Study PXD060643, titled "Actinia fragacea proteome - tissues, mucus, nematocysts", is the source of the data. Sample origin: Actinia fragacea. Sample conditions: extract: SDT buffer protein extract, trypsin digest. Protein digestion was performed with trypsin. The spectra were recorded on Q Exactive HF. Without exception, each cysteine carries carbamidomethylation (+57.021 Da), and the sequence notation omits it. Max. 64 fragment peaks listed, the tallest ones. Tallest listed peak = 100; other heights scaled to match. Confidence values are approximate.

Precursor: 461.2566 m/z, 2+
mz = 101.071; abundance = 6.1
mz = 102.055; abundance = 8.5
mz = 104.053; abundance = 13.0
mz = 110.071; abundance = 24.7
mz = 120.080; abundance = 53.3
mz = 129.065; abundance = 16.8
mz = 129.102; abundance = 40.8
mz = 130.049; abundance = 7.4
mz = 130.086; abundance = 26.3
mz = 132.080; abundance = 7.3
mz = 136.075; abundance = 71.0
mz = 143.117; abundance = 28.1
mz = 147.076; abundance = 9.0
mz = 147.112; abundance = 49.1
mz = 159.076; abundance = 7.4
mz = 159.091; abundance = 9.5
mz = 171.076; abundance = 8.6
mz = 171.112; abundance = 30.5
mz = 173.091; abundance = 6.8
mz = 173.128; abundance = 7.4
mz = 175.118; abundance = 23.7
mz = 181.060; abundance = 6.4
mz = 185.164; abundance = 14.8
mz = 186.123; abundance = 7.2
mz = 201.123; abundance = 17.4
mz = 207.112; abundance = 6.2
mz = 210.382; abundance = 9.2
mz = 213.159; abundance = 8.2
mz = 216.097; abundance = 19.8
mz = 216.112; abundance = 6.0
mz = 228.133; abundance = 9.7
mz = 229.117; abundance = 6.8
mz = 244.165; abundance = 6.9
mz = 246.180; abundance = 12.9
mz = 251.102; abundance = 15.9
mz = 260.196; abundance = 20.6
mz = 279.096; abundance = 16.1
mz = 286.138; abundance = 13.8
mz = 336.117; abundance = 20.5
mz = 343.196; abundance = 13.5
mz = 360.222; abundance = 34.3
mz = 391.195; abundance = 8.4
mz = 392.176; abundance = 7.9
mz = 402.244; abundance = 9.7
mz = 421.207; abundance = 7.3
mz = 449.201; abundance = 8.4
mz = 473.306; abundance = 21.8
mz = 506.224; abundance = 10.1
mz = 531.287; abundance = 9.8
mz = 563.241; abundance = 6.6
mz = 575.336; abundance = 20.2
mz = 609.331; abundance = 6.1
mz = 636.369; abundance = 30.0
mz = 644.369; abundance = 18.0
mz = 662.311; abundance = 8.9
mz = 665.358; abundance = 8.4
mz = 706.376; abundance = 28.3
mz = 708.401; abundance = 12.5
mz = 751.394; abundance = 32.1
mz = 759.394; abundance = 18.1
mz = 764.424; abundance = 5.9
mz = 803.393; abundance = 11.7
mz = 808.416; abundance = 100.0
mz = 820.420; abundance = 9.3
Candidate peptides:
* LGDYLNVK, probability 99%
Formula: C42H68N10O13 | Backbone bonds with an ion: 7 of 7 | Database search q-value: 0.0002 | Protein match: RNA helicase (LOC116293930, A0A6P8HNP3) | Measured neutral mass: 920.499 Da | Cleavage: one end was not made by the enzyme | Residues whose order the peaks leave open: none
Annotated peaks: 808.416 = y7; 136.075 = immonium Y; 147.112 = y1; 129.102 = y1-H2O; 360.222 = y3; 751.394 = y6; 171.112 = b2; 636.369 = y5; 143.117 = a2; 130.086 = y1-NH3; 473.306 = y4; 336.117 = internal-GDY; 279.096 = internal-DY; 251.102 = internal-DY-CO; 286.138 = b3; 343.196 = y3-NH3; 246.180 = y2; 506.224 = internal-DYLN; 228.133 = internal-LN; 391.195 = internal-YLN; 449.201 = b4; 421.207 = a4